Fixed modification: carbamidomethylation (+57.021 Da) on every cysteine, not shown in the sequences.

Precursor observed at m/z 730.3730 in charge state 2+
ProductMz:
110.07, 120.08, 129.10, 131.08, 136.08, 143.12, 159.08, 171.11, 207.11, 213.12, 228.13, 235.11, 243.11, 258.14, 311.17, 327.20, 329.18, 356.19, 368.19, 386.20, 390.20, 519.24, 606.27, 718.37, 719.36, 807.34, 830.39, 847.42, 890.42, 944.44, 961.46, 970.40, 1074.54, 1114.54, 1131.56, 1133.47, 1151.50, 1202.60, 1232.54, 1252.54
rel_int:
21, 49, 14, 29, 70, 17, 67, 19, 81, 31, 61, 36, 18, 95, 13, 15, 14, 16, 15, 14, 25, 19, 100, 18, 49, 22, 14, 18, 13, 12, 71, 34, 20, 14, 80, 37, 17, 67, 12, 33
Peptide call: SAVAGLNQISENEK
Confidence: 99%
Alternatives: nothing close
Chemical formula: C60H102N18O24
Theoretical neutral mass: 1458.7314 Da
Matched intensity: 64%
Bond coverage: 10 of 13
Neutral mass: 1458.731 Da
Fragment ions: 129.10 [y1-H2O] | 131.08 [a2] | 143.12 [internal-AV-CO] | 159.08 [b2] | 171.11 [internal-AV] | 228.13 [internal-LN] | 243.11 [internal-NQ] | 258.14 [b3] | 311.17 [b4-H2O] | 329.18 [b4] | 356.19 [internal-LNQ] | 368.19 [b5-H2O] | 386.20 [b5] | 390.20 [y3] | 519.24 [y4] | 606.27 [y5] | 719.36 [y6] | 830.39 [y7-NH3] | 847.42 [y7] | 944.44 [y8-NH3] | 961.46 [y8] | 1074.54 [y9] | 1114.54 [y10-NH3] | 1131.56 [y10] | 1202.60 [y11]

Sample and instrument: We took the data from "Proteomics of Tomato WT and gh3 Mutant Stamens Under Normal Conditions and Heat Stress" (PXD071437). The sample analysed here came from Solanum lycopersicum. The peptides result from digestion with trypsin. Instrument: Q Exactive.